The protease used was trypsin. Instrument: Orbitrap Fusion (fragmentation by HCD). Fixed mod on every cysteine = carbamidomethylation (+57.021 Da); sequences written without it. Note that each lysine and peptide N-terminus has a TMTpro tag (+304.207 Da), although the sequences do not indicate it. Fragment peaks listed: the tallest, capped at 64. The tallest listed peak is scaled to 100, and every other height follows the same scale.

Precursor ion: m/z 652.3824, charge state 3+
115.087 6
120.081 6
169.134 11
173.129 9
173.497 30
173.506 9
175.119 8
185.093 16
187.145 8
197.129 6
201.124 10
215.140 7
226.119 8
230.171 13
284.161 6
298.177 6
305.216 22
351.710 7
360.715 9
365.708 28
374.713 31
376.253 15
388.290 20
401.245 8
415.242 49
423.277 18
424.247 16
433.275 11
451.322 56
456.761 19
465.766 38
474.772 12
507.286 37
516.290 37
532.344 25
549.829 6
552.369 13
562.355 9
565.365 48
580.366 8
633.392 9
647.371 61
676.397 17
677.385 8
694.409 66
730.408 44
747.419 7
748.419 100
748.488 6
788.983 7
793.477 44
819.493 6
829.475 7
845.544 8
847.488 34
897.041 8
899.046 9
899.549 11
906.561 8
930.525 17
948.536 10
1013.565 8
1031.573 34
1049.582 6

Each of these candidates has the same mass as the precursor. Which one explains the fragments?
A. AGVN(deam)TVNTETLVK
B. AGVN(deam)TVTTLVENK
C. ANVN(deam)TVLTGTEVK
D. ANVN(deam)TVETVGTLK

B fits best.

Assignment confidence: 99%
Fragment matches:
internal-TV-CO	173.129
internal-TL-CO	187.145
internal-TL-H2O	197.129
internal-TV	201.124
internal-TL	215.140
tag ion	305.216
b1+	376.253
b2+	433.275
y1+	451.322
b3+	532.344
y2+	565.365
b4+	647.371
y3-H2O+	676.397
y3-NH3+	677.385
y3+	694.409
b5-H2O+	730.408
b5+	748.419
y4+	793.477
a6+	819.493
b6-H2O+	829.475
b6+	847.488
y5+	906.561
b7-H2O+	930.525
b7+	948.536
b8-H2O+	1031.573
b8+	1049.582